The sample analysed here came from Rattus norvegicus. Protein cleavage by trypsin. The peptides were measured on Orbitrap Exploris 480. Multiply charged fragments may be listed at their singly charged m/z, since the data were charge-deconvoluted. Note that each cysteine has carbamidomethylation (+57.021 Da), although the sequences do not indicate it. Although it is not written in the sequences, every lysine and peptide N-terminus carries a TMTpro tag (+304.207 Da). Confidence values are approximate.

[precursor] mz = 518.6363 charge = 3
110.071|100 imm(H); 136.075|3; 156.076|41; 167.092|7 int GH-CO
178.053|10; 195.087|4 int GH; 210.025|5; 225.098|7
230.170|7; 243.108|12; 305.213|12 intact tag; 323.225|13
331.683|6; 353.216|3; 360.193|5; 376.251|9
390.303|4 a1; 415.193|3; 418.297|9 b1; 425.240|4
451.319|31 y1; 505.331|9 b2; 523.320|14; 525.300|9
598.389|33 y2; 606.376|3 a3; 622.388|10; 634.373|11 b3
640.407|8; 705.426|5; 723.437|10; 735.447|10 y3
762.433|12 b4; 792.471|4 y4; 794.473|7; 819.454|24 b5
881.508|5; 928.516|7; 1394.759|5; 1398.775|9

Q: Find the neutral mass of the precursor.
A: 1552.887 Da, found by subtracting 1.00728 from the m/z and multiplying the difference by 3.

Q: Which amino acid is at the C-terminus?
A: K (lysine).

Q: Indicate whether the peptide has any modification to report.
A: None to report.

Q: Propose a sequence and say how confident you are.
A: LSEQGHFK, 99%